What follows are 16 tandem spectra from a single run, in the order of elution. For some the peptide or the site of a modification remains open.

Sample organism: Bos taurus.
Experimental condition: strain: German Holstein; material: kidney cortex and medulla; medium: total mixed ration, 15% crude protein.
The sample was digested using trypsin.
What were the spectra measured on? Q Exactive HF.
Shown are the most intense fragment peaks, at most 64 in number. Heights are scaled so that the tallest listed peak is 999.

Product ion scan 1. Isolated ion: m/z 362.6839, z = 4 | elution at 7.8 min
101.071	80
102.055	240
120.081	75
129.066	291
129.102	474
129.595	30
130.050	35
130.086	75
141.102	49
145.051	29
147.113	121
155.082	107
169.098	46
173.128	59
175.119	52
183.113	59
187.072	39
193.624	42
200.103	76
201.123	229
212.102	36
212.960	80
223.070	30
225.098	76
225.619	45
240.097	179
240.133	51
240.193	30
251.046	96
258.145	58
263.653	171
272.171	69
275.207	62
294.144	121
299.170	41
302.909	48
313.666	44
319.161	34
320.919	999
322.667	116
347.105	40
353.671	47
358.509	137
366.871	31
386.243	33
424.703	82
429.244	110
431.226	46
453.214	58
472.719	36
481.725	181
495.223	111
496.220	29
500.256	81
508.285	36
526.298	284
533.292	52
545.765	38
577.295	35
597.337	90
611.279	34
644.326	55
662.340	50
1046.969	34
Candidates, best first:
- EQVKGGGEEEEKK via the M+1 peak - 99%
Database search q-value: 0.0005; Order not shown by the fragments: E1-K4, G7-E8
Assignments:
ion	m/z
y1	147.113
y2	275.207
y4	533.292
y5	662.340
y7^2	424.703
y8^2	453.214
y9^2	481.725
y1-H2O	129.102
y1-NH3	130.086
y2-NH3^2	129.595
y3-H2O	386.243
y3-H2O^2	193.624
y4-H2O^2	258.145
y5-H2O	644.326
y5-H2O^2	322.667
y9-H2O^2	472.719
b2-H2O	240.097
a1	102.055
Q immonium	101.071

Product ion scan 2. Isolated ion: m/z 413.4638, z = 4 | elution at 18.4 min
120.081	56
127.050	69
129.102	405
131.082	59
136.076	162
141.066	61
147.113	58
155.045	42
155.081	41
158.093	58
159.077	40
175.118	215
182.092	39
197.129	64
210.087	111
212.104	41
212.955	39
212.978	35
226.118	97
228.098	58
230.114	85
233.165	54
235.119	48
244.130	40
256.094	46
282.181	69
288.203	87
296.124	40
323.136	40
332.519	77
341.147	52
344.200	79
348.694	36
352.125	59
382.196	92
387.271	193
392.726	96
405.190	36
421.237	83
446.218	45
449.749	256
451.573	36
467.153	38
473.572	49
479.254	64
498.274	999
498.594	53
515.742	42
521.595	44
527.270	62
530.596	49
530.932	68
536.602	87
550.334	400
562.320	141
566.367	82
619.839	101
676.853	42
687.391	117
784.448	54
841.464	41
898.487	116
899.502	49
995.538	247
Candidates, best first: not identified

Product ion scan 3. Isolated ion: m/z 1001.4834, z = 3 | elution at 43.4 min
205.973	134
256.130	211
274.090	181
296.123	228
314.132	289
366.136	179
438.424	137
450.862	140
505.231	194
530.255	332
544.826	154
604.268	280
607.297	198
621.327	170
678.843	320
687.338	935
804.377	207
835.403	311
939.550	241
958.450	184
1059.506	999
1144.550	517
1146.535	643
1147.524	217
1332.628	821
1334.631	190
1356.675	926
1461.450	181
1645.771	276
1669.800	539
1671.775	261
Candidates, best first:
- RGSVDTAPSSSVSTPSEPLSPASSLGEERN via the M+1 peak - 90%
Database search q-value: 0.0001; Order not shown by the fragments: R1-A7, P8-S10, S11-V12, S13-T14, P15-E17, P18-L19, P21-S23, S24-L25, G26-N30
Assignments:
ion	m/z
y5	604.268
y7	804.377
y10	1059.506
y10^2	530.255
y11	1146.535
y13	1356.675
y13^2	678.843
y16	1669.800
y16^2	835.403
b7	687.338
b10	958.450
b12	1144.550
b14	1332.628
b17	1645.771
b13-H2O^2	607.297
int APS	256.130
int PSE-H2O	296.123
int PSE	314.132

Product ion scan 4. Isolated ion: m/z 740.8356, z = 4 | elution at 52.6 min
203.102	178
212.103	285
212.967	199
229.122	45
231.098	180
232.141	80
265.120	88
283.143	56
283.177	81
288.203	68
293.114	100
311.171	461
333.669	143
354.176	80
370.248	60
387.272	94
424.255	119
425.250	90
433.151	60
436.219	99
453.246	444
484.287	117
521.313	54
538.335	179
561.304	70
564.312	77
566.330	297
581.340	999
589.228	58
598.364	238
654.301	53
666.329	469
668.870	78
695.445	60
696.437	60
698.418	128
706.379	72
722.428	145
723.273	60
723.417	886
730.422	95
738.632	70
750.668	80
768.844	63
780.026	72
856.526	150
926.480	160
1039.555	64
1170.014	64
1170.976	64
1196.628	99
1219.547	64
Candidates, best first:
- TEYEVDSEDRSGQYSC(+71.04)IFLPEHAGR via the M+1 peak - 85%
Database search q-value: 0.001; Order not shown by the fragments: T1-E2, Y3-V5, D6-C16, F18-L19, P20-A23, G24-R25
Assignments:
ion	m/z
y2	232.141
y6	666.329
y6^2	333.669
y8	926.480
y9	1039.555
y20^3	780.026
b2	231.098
a2	203.102

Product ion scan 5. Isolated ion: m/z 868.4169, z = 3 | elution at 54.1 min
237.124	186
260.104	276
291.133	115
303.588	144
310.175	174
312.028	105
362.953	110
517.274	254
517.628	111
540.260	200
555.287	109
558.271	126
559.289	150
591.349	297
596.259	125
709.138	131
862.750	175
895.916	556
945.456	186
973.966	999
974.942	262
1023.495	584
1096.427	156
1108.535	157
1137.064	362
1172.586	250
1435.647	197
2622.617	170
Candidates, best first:
- AGMAGGLVGVGGIQGEKETMQDLNDR - 90%
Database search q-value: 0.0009; Cleavage: one end was not made by the enzyme; Order not shown by the fragments: A1-M3, G5-L7, G11-Q14, G15-D22, L23-R26
Assignments:
ion	m/z
y4	517.274
y12	1435.647
y16^2	895.916
y17^2	945.456
y18^2	973.966
y19^2	1023.495
y22^2	1137.064
y23^2	1172.586
b3	260.104
b7	558.271
b7-H2O	540.260
precursor-NH3^3	862.750

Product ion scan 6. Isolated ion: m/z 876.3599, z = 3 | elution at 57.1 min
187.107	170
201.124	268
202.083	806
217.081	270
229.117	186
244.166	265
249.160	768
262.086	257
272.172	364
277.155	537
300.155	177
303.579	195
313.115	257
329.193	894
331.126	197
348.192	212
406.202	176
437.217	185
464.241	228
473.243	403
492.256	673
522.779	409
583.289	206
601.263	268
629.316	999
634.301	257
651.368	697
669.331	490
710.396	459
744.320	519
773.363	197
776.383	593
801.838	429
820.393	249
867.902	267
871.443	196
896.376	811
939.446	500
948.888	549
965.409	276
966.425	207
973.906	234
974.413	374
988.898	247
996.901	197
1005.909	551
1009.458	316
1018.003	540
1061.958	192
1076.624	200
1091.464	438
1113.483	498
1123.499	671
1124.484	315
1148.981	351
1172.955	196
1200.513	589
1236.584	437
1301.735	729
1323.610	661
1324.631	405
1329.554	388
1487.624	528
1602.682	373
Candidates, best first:
- NSEDGLNM(+15.99)FDGTESC(+71.04)YFHYGPR via the M+1 peak - 98%
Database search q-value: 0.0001; Order not shown by the fragments: N1-S2, D4-L6, M8-F9, G11-T12, P21-R22
Assignments:
ion	m/z
y2	272.172
y3	329.193
y4	492.256
y5	629.316
y6	776.383
y7	939.446
y8	1113.483
y9	1200.513
y10	1329.554
y12	1487.624
y12^2	744.320
y13	1602.682
y13^2	801.838
y15^2	948.888
y16^2	1005.909
b2	202.083
b3	331.126
y16-CH4SO^2	973.906
y16-H2O^2	996.901
b3-H2O	313.115
y16-CH4SO^2 isotope	974.413

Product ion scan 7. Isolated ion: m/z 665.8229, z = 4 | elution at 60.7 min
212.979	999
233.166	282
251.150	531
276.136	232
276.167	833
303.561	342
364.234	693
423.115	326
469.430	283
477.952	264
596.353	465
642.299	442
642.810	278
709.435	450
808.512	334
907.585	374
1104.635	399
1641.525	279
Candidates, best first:
- LHIPWGDNSNQLNGDKLM(+15.99)AFDTR via the M+2 peak - 25%
- LHIPWGDNSNQLN(+0.98)GDKLM(+15.99)AFDTR via the M+1 peak - 15%
- LHIPWGDN(+0.98)SNQLNGDKLM(+15.99)AFDTR via the M+1 peak - 10%
- LHIPWGDNSN(+0.98)QLNGDKLM(+15.99)AFDTR via the M+1 peak - 10%
Assignments, taking the likeliest candidate:
ion	m/z
y2	276.167
y11^2	642.299
b2	251.150
b3	364.234

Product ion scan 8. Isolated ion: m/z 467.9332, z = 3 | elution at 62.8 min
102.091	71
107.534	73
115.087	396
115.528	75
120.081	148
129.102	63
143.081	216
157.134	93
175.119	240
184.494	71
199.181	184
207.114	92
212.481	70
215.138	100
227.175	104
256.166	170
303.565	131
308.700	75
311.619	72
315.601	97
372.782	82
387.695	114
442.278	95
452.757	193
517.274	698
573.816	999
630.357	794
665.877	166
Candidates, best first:
- AALLELW(+31.99)ELRR - 85%
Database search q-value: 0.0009; Order not shown by the fragments: L6-R10
Assignments:
ion	m/z
y1	175.119
y6^2	452.757
y7^2	517.274
y8^2	573.816
y9^2	630.357
y10^2	665.877
b2	143.081
b3	256.166
y5-NH3^2	387.695
a2	115.087
int LL-CO	199.181
int LL	227.175

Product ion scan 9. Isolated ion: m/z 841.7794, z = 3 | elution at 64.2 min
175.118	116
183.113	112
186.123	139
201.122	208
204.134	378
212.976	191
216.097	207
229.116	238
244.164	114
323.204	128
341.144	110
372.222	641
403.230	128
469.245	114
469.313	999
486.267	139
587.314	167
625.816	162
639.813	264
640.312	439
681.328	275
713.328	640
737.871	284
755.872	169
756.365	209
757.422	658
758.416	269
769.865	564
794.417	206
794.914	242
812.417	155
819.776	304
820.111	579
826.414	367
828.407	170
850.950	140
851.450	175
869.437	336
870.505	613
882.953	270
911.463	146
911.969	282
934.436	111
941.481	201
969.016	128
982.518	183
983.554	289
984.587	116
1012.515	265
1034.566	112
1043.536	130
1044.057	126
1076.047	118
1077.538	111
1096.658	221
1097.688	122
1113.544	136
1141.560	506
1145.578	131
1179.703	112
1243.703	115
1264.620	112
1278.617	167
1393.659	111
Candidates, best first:
- LARDEGWLAEHM(+15.99)LILGITNPAGK via the M+2 peak - 99%
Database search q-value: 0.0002; Order not shown by the fragments: L1-E5, G6-W7, P20-A21, G22-K23
Assignments:
ion	m/z
y2	204.134
y4	372.222
y5	486.267
y6	587.314
y8	757.422
y9	870.505
y11	1096.658
y12	1243.703
y18^2	969.016
b7	828.407
b8	941.481
b9	1012.515
b10	1141.560
b11	1278.617
b11^2	639.813
b12^2	713.328
b13^2	769.865
b14^2	826.414
b15^2	882.953
b16^2	911.463
y2-H2O	186.123
y5-NH3	469.245
y12-CH4SO	1179.703
precursor-CH4SO^3	819.776
int TN	216.097
b11^2 isotope	640.312
precursor-CH4SO^3 isotope	820.111
b16^2 isotope	911.969

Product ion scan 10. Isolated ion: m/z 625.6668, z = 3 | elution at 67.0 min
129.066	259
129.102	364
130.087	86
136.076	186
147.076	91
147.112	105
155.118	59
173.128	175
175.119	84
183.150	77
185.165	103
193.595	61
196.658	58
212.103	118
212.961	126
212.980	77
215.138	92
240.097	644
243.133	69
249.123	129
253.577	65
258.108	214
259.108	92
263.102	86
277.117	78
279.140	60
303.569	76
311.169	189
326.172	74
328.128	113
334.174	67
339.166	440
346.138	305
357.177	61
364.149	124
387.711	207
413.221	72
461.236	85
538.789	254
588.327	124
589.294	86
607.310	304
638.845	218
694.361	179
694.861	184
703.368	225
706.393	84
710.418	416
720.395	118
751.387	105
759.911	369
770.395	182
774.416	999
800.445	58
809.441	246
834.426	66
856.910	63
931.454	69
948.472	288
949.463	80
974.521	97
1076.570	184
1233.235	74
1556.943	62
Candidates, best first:
- EQVLETVKNNIEW(+31.99)LK - 85%
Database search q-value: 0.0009; Order not shown by the fragments: E1-Q2, E12-L14
Assignments:
ion	m/z
y1	147.112
y4	607.310
y5	720.395
y6	834.426
y7	948.472
y8	1076.570
y8^2	538.789
y9^2	588.327
y10^2	638.845
y11^2	703.368
y12^2	759.911
y13^2	809.441
b2	258.108
b3	357.177
y1-H2O	129.102
y1-NH3	130.087
y3-NH3	461.236
y4-H2O	589.294
y7-NH3	931.454
y11-H2O^2	694.361
y11-NH3^2	694.861
y12-NH3^2	751.387
y13-H2O^2	800.445
b2-H2O	240.097
b3-H2O	339.166
int LE-CO	215.138
int LE	243.133

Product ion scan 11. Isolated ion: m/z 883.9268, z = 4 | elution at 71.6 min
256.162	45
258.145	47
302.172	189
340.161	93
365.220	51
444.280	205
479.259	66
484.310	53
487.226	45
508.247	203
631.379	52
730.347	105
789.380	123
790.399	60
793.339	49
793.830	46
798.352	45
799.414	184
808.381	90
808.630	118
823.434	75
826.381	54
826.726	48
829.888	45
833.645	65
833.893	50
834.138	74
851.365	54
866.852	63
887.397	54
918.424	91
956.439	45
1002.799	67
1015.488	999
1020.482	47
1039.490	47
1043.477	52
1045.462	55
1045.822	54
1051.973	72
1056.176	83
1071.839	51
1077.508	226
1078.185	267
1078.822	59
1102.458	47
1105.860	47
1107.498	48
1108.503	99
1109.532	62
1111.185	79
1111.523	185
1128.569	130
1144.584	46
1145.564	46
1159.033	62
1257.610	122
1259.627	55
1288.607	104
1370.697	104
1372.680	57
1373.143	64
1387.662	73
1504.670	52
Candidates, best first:
- TVTPQNFSNYESM(+15.99)KQDFKLEIPEYFNFAK via the M+1 peak - 75%
- TVTPQNFSN(+0.98)YESM(+15.99)KQDFKLEIPEYFNFAK - 10%
Assignments, taking the likeliest candidate:
ion	m/z
y3	365.220
y4	479.259
y7	918.424
y8	1015.488
y8^2	508.247
y9	1128.569
y10	1257.610
y11	1370.697
y13^2	823.434
y26^3	1077.508
y26^4	808.381
y27^3	1111.185
y27^4	833.645
b3	302.172
int PQN	340.161
int KLEI	484.310
int PQNF	487.226
y26^4 isotope	808.630
y27^4 isotope	833.893
y27^4 2nd isotope	834.138
y27^3 isotope	1111.523

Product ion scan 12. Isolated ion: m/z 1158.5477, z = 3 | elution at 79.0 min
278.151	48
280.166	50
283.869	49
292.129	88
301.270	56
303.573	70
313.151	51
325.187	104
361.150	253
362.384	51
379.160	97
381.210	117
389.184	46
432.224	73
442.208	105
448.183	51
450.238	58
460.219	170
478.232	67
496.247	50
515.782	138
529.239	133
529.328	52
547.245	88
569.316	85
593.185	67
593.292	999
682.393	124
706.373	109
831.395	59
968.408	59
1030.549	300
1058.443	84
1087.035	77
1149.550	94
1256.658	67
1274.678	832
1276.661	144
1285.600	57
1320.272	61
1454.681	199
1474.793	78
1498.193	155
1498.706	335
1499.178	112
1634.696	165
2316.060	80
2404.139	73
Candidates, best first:
- SFGSVSPSSSGFSSPHSGSTMSIPFPNIIPDFSK via the M+1 peak - 90%
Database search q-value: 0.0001; Order not shown by the fragments: S1-G3, P7-M21, S22-I23, P24-F25, P26-I28, F32-K34
Assignments:
ion	m/z
y3	381.210
y4	496.247
y5	593.292
y6	706.373
y9	1030.549
y9^2	515.782
y11	1274.678
y13	1474.793
y28^2	1454.681
y29^2	1498.193
b3	292.129
b4	379.160
b5	478.232
y11-H2O	1256.658
b4-H2O	361.150
b5-H2O	460.219
b6-H2O	547.245
int PNI	325.187
int PFPNII	682.393
y29^2 isotope	1498.706

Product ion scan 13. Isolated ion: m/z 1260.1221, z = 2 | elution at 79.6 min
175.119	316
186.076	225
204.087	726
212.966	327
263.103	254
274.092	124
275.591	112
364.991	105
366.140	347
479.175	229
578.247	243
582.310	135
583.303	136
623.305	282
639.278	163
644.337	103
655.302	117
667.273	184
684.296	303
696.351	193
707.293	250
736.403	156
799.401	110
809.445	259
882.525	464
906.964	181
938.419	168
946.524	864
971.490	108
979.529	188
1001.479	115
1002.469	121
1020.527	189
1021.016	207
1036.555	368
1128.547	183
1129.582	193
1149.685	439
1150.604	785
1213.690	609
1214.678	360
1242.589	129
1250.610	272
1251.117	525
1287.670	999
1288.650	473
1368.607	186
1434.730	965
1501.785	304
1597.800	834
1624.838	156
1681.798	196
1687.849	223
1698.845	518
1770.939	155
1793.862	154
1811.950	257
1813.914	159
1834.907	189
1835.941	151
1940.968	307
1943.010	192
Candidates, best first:
- FDTDVELTYFHNGGILNYMIR via the M+1 peak - 90%
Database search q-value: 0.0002; Order not shown by the fragments: F1-D2, T3-D4, G14-I15, Y18-I20
Assignments:
ion	m/z
y1	175.119
y4	582.310
y5	696.351
y6	809.445
y8	979.529
y9	1036.555
y10	1150.604
y11	1287.670
y11^2	644.337
y12	1434.730
y13	1597.800
y13^2	799.401
y14	1698.845
y15	1811.950
y16	1940.968
y17^2	1020.527
y19^2	1128.547
b2	263.103
b4	479.175
b5	578.247
b6	707.293
b11	1368.607
y14-NH3	1681.798
precursor-H2O^2	1250.610
precursor-NH3^2	1251.117

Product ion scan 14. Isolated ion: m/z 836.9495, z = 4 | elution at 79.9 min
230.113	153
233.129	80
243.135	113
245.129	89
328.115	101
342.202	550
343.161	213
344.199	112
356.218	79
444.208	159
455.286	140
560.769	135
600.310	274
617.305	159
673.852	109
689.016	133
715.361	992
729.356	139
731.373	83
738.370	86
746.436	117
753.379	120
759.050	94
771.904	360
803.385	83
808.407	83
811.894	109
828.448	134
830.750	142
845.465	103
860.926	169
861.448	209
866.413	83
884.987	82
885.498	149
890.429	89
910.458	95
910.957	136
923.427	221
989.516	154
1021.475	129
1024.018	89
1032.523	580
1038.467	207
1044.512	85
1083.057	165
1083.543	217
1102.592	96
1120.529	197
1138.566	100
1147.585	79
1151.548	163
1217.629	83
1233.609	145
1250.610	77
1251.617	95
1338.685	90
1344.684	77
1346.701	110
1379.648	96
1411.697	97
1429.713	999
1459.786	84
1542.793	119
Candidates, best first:
- VLELPYEGKDLSMVILLPDDIQDEATGLKK via the M+2 peak - 90%
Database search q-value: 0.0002; Order not shown by the fragments: V1-E3, P5-S12, P18-D19, Q22-D23, E24-K30
Assignments:
ion	m/z
y7	746.436
y9	989.516
y10	1102.592
y11	1217.629
y13	1429.713
y13^2	715.361
y14	1542.793
y14^2	771.904
y15^2	828.448
y16^2	884.987
b3	342.202
b4	455.286
b12	1344.684
b13^2	738.370
y11-H2O^2	600.310
y13-H2O	1411.697
int ATG	230.113
int LE	243.135
int PDD	328.115
int MVI	344.199
int LEL	356.218

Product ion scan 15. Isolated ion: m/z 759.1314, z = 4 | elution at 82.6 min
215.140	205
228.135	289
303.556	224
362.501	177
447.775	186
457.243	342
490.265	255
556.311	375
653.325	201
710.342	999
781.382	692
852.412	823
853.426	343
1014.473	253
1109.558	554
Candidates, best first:
- GQSALVGSSYM(+15.99)SALEVGGLVGSIAAGYLSDR via the M+2 peak - 90%
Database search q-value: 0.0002; Order not shown by the fragments: G1-L5, G7-V20, G21-I23, L28-R31
Assignments:
ion	m/z
y4	490.265
y5	653.325
y6	710.342
y7	781.382
y8	852.412
y11	1109.558
b5	457.243
b6	556.311
int GGL	228.135

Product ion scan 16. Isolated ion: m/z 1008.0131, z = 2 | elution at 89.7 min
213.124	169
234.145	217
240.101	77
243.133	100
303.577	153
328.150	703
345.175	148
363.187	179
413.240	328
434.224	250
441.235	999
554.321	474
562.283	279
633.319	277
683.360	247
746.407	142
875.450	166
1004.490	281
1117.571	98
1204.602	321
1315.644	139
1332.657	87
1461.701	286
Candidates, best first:
- (+27.99)-LADLLEQSLEELAQAESK - 90%
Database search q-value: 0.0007; Order not shown by the fragments: L1-A2, S17-K18
Assignments:
ion	m/z
y2	234.145
y3	363.187
y4	434.224
y5	562.283
y6	633.319
y7	746.407
y8	875.450
y9	1004.490
y10	1117.571
y11	1204.602
y12	1332.657
y13	1461.701
b2	213.124
b3	328.150
b4	441.235
b5	554.321
b6	683.360
y3-H2O	345.175
y12-NH3	1315.644
a4	413.240
int LE	243.133